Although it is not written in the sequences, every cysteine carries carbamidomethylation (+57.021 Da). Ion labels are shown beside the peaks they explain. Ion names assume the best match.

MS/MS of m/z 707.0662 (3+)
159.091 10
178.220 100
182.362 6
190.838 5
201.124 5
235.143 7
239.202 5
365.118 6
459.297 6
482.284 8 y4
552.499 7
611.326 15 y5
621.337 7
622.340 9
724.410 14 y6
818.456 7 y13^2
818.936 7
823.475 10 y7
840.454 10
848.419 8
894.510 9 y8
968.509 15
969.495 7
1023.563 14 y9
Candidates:
  ALSVLK(gg)EQLEAVLEGHLR | very likely
Modifications: a diglycine remnant of ubiquitin on K6
Theoretical neutral mass: 2118.1797 Da
Precursor mass error: -1.4 ppm
Intensity explained: 26%
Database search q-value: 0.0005
Source protein: Transmembrane protein 94 (TMEM94, Q12767)
Observed mass: 2118.177 Da

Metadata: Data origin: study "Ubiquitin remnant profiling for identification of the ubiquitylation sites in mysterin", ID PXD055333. Taxonomy: Homo sapiens. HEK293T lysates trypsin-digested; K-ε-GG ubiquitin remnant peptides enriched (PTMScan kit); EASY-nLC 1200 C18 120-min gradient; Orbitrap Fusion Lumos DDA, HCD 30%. Experimental condition: strain: HEK293T; material: cells; genotype: mysterin RZ finger mutant (H4509A) overexpression; extract: K-ε-GG ubiquitin remnant peptide enrichment. Proteolysis was carried out with trypsin. Which instrument and fragmentation? Orbitrap Fusion Lumos and HCD.